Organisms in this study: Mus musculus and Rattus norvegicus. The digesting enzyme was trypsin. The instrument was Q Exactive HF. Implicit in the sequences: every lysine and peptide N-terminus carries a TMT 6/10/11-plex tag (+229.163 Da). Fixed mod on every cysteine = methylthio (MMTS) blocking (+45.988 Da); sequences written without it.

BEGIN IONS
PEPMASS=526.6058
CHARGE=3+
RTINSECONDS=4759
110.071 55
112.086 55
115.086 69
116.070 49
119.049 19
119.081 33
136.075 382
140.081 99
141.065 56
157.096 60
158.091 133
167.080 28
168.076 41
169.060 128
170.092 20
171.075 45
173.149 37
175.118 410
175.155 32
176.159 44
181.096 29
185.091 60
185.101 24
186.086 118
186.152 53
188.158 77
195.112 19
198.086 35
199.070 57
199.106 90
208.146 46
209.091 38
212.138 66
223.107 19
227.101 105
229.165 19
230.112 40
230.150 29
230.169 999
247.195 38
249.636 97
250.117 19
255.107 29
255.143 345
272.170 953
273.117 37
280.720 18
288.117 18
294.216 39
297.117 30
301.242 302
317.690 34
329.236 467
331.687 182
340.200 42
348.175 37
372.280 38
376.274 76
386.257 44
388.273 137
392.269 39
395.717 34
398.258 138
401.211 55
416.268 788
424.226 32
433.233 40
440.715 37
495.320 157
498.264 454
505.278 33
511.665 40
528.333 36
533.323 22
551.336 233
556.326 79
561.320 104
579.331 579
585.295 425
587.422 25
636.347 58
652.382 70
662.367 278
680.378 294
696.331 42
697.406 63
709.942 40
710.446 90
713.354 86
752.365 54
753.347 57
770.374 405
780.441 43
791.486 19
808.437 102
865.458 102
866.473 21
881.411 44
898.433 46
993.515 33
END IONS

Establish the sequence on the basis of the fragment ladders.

The 3+ precursor at m/z 526.6058 corresponds to a neutral mass of 1576.796 Da.

y ladder (C-terminus first), start = water + proton (19.018):
y1 175.118: +156.100 = R
y2 272.170: +97.052 = P
y3 401.211: +129.041 = E
y4 498.264: +97.053 = P
y5 585.295: +87.031 = S
y6 713.354: +128.059 = Q
y7 770.374: +57.020 = G
y8 898.433: +128.059 = Q
Delta (MH+ - last y): 679.37 = a gap, not read here

b series (read from the N-terminus; start 1.007, a proton):
b1 329.236: +328.229 = V with the terminal +229.16
b2 416.268: +87.032 = S
b3 579.331: +163.063 = Y
b4 680.378: +101.047 = T
b5 808.437: +128.059 = Q
b6 865.458: +57.021 = G
b7 993.515: +128.057 = Q

The peptide in the match is VSYTQGQSPEPR, at 1576.805 Da by calculation.

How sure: 99%
Explained peaks: R-NH3 immonium = 112.086 | Y immonium = 136.075 | int SP-CO = 157.096 | y1-NH3 = 158.091 | int SP-H2O = 167.080 | y1 = 175.118 | int SP = 185.091 | int QG = 186.086 | int PE-CO = 199.106 | int PE-H2O = 209.091 | int PE = 227.101 | int TQ = 230.112 | tag ion = 230.169 | y4^2 = 249.636 | int GQS-H2O = 255.107 | y2-NH3 = 255.143 | y2 = 272.170 | int GQS = 273.117 | a1 = 301.242 | b1 = 329.236 | y6-H2O^2 = 348.175 | a2 = 388.273 | b2-H2O = 398.258 | y3 = 401.211 | b2 = 416.268 | y8-H2O^2 = 440.715 | y4 = 498.264 | a3 = 551.336 | b3-H2O = 561.320 | b3 = 579.331 | y5 = 585.295 | a4 = 652.382 | b4-H2O = 662.367 | b4 = 680.378 | y6-NH3 = 696.331 | y6 = 713.354 | y7-H2O = 752.365 | y7-NH3 = 753.347 | y7 = 770.374 | a5 = 780.441 | b5 = 808.437 | b6 = 865.458 | y8-NH3 = 881.411 | y8 = 898.433 | b7 = 993.515